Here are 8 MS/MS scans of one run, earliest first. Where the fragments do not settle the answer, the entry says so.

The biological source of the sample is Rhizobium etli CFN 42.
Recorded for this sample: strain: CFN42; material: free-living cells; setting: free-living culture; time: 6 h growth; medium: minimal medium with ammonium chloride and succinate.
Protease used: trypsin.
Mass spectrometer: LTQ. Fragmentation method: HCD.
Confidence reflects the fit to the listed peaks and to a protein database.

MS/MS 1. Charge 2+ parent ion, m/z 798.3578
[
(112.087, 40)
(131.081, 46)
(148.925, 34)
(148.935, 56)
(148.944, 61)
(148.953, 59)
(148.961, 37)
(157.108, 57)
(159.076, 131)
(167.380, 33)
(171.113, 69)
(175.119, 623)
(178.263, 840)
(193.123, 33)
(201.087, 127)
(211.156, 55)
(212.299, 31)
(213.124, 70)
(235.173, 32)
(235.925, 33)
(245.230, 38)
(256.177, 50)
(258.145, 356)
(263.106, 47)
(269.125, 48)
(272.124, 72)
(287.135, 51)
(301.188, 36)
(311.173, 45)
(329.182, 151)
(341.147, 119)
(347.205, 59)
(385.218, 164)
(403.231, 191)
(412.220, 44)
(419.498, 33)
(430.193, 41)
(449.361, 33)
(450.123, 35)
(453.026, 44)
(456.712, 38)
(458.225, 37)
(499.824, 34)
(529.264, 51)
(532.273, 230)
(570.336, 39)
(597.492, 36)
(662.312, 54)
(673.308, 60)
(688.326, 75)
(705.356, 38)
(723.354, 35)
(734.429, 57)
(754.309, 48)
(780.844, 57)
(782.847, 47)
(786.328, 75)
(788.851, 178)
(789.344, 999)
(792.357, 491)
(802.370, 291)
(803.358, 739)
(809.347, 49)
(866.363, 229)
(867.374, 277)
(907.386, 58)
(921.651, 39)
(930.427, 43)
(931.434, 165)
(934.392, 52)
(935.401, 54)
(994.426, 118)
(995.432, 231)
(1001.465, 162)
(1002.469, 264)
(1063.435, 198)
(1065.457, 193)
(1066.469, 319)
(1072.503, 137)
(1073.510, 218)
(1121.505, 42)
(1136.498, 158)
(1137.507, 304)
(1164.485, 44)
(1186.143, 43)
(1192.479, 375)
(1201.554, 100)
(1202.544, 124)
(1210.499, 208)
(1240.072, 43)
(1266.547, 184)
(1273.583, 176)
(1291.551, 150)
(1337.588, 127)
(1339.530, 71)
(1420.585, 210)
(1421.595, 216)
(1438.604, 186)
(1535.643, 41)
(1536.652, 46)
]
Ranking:
  RVESSEDMEEVER isolated at M+1, 0.99
Modifications: none
Cleavages seen: 10 of 12
Fragment matches:
mz,ion
175.119,y1 +R
403.231,y3 +VE
532.273,y4 +E
792.357,y6 +ME
907.386,y7 +D
1210.499,y10 +SSE
1339.530,y11 +E
1438.604,y12 +V
256.177,b2 +RV
385.218,b3 +E
688.326,b6 +SSE
803.358,b7 +D
934.392,b8 +M
1063.435,b9 +E
1192.479,b10 +E
1291.551,b11 +V
1420.585,b12 +E
157.108,y1-H2O
287.135,y2-NH3
786.328,b7-NH3
1164.485,a10
788.851,prec-H2O²⁺
789.344,prec-NH3²⁺
112.087,immonium R-NH3
935.401,b8 isotope
1421.595,b12 isotope

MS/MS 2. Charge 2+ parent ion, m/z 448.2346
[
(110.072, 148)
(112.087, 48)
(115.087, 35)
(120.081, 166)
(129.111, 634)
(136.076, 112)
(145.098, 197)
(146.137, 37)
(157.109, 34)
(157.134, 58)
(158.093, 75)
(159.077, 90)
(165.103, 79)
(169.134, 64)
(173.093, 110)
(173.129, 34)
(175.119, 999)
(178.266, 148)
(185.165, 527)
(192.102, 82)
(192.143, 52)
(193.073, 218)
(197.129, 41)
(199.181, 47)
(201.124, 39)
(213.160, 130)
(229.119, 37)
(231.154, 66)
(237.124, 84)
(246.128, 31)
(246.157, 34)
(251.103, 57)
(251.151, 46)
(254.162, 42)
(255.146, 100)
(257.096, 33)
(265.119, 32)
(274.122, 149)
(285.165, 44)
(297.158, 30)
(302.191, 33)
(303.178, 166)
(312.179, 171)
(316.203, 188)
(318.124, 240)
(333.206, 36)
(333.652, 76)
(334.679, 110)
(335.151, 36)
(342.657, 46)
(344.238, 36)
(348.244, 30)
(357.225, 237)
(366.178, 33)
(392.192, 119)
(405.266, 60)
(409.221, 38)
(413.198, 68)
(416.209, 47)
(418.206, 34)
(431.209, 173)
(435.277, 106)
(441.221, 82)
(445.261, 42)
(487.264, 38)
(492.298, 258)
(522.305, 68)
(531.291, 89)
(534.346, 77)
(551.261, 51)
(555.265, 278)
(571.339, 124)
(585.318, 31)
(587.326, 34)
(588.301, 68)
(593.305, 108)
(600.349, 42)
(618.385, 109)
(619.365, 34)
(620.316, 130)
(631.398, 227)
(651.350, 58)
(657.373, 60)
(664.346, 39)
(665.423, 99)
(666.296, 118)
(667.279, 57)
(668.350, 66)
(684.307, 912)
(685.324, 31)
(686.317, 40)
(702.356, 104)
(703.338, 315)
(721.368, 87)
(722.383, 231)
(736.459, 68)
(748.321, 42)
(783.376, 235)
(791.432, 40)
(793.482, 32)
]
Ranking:
  TAAEIYAR isolated at M+1, 0.90
Modifications: none
Cleavages seen: 6 of 7
Fragment matches:
mz,ion
175.119,y1 +R
246.157,y2 +A
409.221,y3 +Y
522.305,y4 +I
651.350,y5 +E
722.383,y6 +A
173.093,b2 +TA
157.109,y1-H2O
158.093,y1-NH3
392.192,y3-NH3
145.098,a2
112.087,immonium R-NH3
136.076,immonium Y

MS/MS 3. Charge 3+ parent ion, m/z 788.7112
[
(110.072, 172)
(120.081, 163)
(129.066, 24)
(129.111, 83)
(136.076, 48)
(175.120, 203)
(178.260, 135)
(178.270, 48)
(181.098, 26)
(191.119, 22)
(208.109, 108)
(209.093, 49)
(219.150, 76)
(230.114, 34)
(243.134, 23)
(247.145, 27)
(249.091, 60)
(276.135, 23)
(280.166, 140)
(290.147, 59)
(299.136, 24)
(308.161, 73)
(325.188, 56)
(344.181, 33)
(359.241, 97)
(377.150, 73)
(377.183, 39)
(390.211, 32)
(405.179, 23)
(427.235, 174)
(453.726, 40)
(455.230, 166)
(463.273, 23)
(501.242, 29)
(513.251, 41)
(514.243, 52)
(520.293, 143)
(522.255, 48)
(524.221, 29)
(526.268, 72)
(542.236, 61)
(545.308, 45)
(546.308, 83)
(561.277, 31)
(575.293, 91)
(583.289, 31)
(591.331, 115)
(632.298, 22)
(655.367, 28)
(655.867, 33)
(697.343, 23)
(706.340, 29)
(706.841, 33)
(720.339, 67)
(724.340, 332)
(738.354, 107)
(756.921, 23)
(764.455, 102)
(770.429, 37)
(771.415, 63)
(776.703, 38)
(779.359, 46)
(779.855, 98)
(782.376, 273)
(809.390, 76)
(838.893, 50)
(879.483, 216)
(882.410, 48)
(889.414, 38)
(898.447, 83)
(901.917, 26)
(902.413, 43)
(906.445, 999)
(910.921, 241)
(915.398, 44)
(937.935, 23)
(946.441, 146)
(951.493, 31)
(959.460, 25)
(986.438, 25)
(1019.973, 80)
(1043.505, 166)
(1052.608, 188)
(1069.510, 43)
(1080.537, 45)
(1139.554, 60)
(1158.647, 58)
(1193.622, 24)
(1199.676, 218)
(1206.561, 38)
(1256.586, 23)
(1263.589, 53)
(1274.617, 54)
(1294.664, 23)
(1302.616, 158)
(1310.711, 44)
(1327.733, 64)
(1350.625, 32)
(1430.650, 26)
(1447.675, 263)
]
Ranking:
  QPVFAGSTQPSGYHPAYGQSQR isolated at M+1, 0.99
Modifications: none
Cleavages seen: 17 of 21
Fragment matches:
mz,ion
175.120,y1 +R
390.211,y3 +SQ
575.293,y5 +GQ
738.354,y6 +Y
809.390,y7 +A
906.445,y8 +P
453.726,y8²⁺
1043.505,y9 +H
522.255,y9²⁺
1206.561,y10 +Y
1263.589,y11 +G
632.298,y11²⁺
1350.625,y12 +S
1447.675,y13 +P
724.340,y13²⁺
838.893,y15²⁺ +TQ
882.410,y16²⁺ +S
910.921,y17²⁺ +G
946.441,y18²⁺ +A
1019.973,y19²⁺ +F
1069.510,y20²⁺ +V
325.188,b3 +QPV
501.242,y4-NH3
720.339,y6-H2O
889.414,y8-NH3
513.251,y9-H2O²⁺
1430.650,y13-NH3
779.359,y14-H2O²⁺
779.855,y14-NH3²⁺
901.917,y17-H2O²⁺
902.413,y17-NH3²⁺
937.935,y18-NH3²⁺
208.109,b2-H2O
209.093,b2-NH3
308.161,b3-NH3
455.230,b4-NH3
526.268,b5-NH3
583.289,b6-NH3
898.447,b9-H2O
1139.554,b12-H2O
1302.616,b13-H2O
782.376,prec-H2O³⁺
129.066,int(AG)
219.150,int(VF-CO)
230.114,int(TQ)
247.145,int(VF)
276.135,int(FAG)
405.179,int(PSGY)
542.236,int(PSGYH)
110.072,immonium H
120.081,immonium F
136.076,immonium Y

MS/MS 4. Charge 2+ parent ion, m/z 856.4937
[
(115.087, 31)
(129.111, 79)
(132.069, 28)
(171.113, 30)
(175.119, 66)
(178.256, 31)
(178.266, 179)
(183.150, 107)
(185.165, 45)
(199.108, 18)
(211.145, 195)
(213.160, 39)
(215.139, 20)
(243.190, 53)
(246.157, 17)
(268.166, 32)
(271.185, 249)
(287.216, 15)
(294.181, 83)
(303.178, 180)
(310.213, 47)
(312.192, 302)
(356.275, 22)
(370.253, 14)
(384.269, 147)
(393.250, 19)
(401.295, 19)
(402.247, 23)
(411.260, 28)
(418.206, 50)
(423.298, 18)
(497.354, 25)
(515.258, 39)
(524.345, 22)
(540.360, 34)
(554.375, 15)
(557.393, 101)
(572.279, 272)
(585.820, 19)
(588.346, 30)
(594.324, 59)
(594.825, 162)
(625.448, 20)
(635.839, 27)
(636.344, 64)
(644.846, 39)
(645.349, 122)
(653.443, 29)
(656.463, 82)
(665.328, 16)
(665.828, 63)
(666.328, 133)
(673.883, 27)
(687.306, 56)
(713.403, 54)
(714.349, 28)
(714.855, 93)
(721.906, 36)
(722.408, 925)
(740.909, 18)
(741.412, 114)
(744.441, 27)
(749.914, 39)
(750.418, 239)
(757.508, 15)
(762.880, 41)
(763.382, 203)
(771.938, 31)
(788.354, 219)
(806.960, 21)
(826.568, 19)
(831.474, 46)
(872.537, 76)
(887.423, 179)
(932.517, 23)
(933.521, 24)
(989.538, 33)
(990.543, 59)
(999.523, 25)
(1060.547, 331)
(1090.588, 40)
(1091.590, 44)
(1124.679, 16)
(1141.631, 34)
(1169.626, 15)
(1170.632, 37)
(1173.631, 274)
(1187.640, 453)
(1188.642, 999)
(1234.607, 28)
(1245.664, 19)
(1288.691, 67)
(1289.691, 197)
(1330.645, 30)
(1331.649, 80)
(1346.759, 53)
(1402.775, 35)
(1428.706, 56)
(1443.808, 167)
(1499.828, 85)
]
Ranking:
  VLPLTPTGTSGVSVAGVR isolated at M+1, 0.99
Modifications: none
Cleavages seen: 12 of 17
Fragment matches:
mz,ion
175.119,y1 +R
402.247,y4 +AGV
588.346,y6 +SV
744.441,y8 +GV
831.474,y9 +S
932.517,y10 +T
989.538,y11 +G
1090.588,y12 +T
1187.640,y13 +P
594.324,y13²⁺
1288.691,y14 +T
644.846,y14²⁺
749.914,y16²⁺ +PL
213.160,b2 +VL
310.213,b3 +P
423.298,b4 +L
524.345,b5 +T
1169.626,y13-H2O
635.839,y14-H2O²⁺
740.909,y16-H2O²⁺
185.165,a2
594.825,y13²⁺ isotope
636.344,y14-H2O²⁺ isotope
645.349,y14²⁺ isotope
741.412,y16-H2O²⁺ isotope
750.418,y16²⁺ isotope
933.521,y10 isotope
990.543,y11 isotope
1091.590,y12 isotope
1170.632,y13-H2O isotope
1188.642,y13 isotope
1289.691,y14 isotope

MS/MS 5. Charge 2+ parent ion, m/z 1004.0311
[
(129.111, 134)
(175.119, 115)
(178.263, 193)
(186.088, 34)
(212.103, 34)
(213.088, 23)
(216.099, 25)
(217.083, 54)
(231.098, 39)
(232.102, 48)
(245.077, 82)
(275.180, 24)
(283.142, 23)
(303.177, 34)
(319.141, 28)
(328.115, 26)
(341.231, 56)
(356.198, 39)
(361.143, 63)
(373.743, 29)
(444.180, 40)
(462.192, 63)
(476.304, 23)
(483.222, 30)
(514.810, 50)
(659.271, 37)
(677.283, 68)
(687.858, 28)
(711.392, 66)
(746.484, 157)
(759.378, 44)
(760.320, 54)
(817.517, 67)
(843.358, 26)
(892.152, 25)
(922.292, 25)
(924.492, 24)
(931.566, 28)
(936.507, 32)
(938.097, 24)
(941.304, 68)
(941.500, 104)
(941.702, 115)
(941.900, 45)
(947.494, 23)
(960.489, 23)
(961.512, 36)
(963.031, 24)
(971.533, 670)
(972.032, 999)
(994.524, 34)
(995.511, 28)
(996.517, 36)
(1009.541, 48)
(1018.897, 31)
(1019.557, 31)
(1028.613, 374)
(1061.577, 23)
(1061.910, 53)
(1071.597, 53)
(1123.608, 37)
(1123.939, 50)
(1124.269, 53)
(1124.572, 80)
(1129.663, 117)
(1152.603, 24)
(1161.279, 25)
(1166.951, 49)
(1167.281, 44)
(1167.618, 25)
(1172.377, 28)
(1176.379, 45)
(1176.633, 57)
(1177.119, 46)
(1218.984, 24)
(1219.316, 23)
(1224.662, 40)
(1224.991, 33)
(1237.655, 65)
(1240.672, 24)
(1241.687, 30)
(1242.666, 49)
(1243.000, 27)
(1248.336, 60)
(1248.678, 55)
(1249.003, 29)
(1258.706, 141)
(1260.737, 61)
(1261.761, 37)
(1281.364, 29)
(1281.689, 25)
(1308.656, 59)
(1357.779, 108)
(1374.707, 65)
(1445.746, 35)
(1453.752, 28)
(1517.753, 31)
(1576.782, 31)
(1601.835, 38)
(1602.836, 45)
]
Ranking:
  AIRPM(+15.99)LPSAEQFPYTLR isolated at M+1, 0.25
Fragment matches:
mz,ion
175.119,y1 +R
924.492,y7
1124.572,y9 +AE
1308.656,y11 +PS
341.231,b3 +AIR
1601.835,y14-CH4SO
971.533,prec-CH4SO²⁺
994.524,prec-H2O²⁺
972.032,prec-CH4SO²⁺ isotope
1602.836,y14-CH4SO isotope

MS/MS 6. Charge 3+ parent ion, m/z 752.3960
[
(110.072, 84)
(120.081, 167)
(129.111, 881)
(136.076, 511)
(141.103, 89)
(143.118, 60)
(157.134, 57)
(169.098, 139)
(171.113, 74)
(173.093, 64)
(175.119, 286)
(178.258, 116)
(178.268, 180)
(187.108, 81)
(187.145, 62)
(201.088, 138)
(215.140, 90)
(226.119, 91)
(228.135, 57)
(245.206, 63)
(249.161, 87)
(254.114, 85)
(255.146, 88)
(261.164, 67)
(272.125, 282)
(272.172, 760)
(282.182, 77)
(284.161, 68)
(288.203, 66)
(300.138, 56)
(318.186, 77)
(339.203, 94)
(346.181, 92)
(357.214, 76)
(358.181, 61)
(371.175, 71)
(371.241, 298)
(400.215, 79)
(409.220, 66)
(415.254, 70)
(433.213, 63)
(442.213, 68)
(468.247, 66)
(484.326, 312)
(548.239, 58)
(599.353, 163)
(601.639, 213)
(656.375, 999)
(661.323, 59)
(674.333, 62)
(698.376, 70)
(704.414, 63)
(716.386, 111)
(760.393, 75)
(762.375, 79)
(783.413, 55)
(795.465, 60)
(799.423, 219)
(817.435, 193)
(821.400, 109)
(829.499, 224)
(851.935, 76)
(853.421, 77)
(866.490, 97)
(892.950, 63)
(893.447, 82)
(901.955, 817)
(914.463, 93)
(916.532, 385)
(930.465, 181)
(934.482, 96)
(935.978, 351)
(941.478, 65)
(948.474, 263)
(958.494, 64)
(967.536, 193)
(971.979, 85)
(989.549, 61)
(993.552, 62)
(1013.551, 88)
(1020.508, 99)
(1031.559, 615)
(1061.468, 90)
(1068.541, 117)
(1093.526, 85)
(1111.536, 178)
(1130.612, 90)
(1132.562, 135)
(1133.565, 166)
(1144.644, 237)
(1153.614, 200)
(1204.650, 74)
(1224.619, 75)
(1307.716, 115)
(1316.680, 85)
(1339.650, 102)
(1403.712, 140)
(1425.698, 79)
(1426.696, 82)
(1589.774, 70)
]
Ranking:
  EAAIPALGESYWTAEQHLIR, 0.90
Modifications: none
Precursor mass error: +12.4 ppm
Cleavages seen: 11 of 19
Fragment matches:
mz,ion
175.119,y1 +R
288.203,y2 +I
866.490,y7
967.536,y8 +T
1153.614,y9 +W
1316.680,y10 +Y
1403.712,y11 +S
851.935,y14²⁺ +LGE
935.978,y16²⁺ +PA
201.088,b2 +EA
272.125,b3 +A
261.164,y4-NH3²⁺
254.114,b3-H2O
173.093,a2
110.072,immonium H
136.076,immonium Y

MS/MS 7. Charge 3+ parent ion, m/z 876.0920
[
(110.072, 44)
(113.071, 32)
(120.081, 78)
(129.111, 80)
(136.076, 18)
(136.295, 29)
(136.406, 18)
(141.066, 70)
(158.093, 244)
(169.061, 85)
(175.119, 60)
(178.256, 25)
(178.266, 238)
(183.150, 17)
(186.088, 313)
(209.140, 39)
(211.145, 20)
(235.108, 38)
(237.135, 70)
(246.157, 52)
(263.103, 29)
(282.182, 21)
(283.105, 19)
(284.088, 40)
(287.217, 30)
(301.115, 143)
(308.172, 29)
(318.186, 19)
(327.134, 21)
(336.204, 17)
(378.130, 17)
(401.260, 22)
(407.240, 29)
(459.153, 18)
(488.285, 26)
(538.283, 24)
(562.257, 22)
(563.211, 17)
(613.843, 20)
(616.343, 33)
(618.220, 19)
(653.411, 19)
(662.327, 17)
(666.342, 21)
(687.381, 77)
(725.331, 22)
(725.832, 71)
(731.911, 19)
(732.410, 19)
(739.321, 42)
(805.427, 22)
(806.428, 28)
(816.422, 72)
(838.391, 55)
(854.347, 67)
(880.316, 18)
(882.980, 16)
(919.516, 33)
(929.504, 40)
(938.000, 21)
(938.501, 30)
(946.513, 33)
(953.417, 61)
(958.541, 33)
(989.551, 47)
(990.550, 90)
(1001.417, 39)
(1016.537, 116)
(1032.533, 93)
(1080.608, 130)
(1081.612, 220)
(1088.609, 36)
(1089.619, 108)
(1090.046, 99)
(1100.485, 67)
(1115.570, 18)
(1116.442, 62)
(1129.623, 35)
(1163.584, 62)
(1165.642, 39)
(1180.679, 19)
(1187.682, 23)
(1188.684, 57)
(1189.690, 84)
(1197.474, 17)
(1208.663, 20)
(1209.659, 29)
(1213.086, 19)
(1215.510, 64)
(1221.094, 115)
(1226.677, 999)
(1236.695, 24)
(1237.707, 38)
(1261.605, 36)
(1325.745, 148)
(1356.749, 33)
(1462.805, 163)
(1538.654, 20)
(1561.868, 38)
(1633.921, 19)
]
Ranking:
  NADFDGDQMAVHVPLSLEAQLEAR, 0.99
Modifications: none
Precursor mass error: +1.8 ppm
Cleavages seen: 18 of 23
Peptide ends: one end was not made by the enzyme
Fragment matches:
mz,ion
175.119,y1 +R
246.157,y2 +A
488.285,y4 +LE
616.343,y5 +Q
687.381,y6 +A
816.422,y7 +E
929.504,y8 +L
1016.537,y9 +S
1129.623,y10 +L
1226.677,y11 +P
613.843,y11²⁺
1325.745,y12 +V
1462.805,y13 +H
731.911,y13²⁺
1561.868,y14 +V
946.513,y17²⁺ +QMA
1032.533,y19²⁺ +GD
1090.046,y20²⁺ +D
1163.584,y21²⁺ +F
1221.094,y22²⁺ +D
186.088,b2 +NA
301.115,b3 +D
563.211,b5 +FD
1208.663,y11-H2O
1209.659,y11-NH3
938.000,y17-NH3²⁺
169.061,b2-NH3
283.105,b3-H2O
284.088,b3-NH3
158.093,a2
183.150,int(PL-CO)
209.140,int(VH-CO)
211.145,int(PL)
235.108,int(DF-CO)
237.135,int(VH)
263.103,int(DF)
308.172,int(AVH)
336.204,int(VHV)
378.130,int(DFD)
407.240,int(AVHV)
110.072,immonium H
120.081,immonium F
732.410,y13²⁺ isotope
938.501,y17-NH3²⁺ isotope

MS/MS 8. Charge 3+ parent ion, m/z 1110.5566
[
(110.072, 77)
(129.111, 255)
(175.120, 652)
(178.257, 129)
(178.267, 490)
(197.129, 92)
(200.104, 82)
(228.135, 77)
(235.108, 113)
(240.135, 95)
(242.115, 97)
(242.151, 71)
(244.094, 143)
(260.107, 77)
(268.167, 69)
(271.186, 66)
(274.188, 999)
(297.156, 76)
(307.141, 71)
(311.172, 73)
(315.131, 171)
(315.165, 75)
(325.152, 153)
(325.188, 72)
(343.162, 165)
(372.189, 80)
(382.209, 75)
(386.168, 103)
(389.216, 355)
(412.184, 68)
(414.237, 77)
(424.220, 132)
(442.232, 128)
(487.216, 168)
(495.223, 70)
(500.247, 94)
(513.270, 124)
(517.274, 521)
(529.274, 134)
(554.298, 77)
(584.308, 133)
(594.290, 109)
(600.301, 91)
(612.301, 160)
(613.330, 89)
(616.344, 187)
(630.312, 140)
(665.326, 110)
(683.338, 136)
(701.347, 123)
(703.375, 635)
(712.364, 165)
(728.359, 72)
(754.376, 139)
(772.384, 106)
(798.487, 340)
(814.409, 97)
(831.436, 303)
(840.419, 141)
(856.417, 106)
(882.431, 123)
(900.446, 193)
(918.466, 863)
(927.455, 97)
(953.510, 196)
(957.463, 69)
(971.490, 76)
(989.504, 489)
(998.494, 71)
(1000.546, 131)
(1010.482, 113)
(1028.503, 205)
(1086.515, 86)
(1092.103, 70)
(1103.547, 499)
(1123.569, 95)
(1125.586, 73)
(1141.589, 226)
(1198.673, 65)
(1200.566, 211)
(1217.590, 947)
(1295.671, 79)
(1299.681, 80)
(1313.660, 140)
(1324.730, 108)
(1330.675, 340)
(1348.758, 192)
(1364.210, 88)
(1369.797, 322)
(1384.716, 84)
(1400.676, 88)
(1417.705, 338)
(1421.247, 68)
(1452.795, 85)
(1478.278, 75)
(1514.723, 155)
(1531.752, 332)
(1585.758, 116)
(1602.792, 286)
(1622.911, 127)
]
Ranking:
  TSPGSTVAAQGAITAAQDVANSLNNASQSVQDVR isolated at M+1, 0.98
Modifications: none
Cleavages seen: 24 of 33
Fragment matches:
mz,ion
175.120,y1 +R
274.188,y2 +V
389.216,y3 +D
517.274,y4 +Q
616.344,y5 +V
703.375,y6 +S
831.436,y7 +Q
918.466,y8 +S
989.504,y9 +A
1103.547,y10 +N
1217.590,y11 +N
1330.675,y12 +L
1417.705,y13 +S
1531.752,y14 +N
1602.792,y15 +A
343.162,b4
630.312,b7 +STV
701.347,b8 +A
772.384,b9 +A
900.446,b10 +Q
957.463,b11 +G
1028.503,b12 +A
1141.589,b13 +I
1384.716,b16 +TAA
372.189,y3-NH3
500.247,y4-NH3
814.409,y7-NH3
971.490,y9-H2O
1086.515,y10-NH3
1200.566,y11-NH3
1400.676,y13-NH3
1514.723,y14-NH3
1585.758,y15-NH3
325.152,b4-H2O
412.184,b5-H2O
612.301,b7-H2O
683.338,b8-H2O
754.376,b9-H2O
882.431,b10-H2O
1123.569,b13-H2O
1295.671,b15-H2O
315.165,a4
200.104,int(AQ)
228.135,int(LN)
242.115,int(SPG)
242.151,int(VAA)
244.094,int(QD)
315.131,int(AQD)
386.168,int(AAQD)
442.232,int(VQDV)
513.270,int(PGSTVA)